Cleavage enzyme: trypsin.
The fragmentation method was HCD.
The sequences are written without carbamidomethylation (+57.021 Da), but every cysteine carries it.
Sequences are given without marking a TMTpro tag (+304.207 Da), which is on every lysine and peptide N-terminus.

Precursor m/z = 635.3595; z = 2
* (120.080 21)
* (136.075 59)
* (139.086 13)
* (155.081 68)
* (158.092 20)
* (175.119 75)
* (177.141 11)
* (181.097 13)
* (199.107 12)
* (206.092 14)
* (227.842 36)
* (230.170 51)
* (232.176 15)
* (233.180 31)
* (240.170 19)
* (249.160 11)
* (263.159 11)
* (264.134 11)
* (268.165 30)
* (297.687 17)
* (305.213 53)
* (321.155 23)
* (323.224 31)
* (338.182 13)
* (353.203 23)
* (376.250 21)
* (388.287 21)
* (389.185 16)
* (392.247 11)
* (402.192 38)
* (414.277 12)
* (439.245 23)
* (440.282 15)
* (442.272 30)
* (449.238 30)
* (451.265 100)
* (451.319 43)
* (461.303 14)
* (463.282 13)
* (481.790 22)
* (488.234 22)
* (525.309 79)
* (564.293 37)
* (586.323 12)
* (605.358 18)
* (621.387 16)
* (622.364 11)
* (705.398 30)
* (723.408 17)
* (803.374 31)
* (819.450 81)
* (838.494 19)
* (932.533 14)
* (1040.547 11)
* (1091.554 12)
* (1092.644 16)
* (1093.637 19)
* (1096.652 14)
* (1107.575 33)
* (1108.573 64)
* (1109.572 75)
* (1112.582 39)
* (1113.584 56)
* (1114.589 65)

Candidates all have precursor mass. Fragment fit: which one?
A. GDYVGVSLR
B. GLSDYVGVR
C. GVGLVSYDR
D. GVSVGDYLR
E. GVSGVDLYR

It is E, GVSGVDLYR. The matched b and y ions number 1 for A, 1 for B, 2 for C, 4 for D and 7 for E.

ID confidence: 0.99
Explained peaks: y(1)+ 175.119 | y(2)+ 338.182 | y(3)+ 451.265 | b(2)+ 461.303 | b(4)+ 605.358 | b(6)+ 819.450 | b(7)+ 932.533 | y(1)-NH3+ 158.092 | y(2)-NH3+ 321.155 | immonium Y 136.075 | cleaved tag 305.213